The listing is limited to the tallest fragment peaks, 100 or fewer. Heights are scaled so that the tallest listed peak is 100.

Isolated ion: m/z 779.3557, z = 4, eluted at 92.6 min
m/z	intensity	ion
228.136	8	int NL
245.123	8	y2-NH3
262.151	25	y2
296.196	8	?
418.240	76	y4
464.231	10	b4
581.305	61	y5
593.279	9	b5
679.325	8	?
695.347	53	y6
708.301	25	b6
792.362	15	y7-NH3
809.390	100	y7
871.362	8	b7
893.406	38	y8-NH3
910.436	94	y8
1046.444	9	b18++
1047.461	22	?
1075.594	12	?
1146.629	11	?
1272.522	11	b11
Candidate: GFKMEDYTGQDYKDAIDNLTNNYGVSR
Estimated confidence: 90%
Molecular formula: C134H200N36O48S
Precursor error: -3.2 ppm
Intensity explained: 90%
Backbone bonds with an ion: 12 of 26
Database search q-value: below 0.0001
From protein: Serine/threonine-protein kinase StkP (pknB, A0AAX1K050)
Residues: 436-462
Organism: Streptococcus mutans
Precursor neutral mass: 3113.394 Da
Order not fixed by the main ion series: G1-M4, T8-D11, Y12-N18, G24-V25, S26-R27

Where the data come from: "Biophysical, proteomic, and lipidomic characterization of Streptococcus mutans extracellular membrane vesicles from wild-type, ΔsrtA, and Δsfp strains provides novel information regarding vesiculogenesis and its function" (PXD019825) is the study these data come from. The sample was prepared from Streptococcus mutans serotype C. The sample: material: cytoplasmic membrane; medium: Terleckyj defined medium; genotype: srtA deletion. Digestion enzyme: trypsin. Instrument | Q Exactive HF.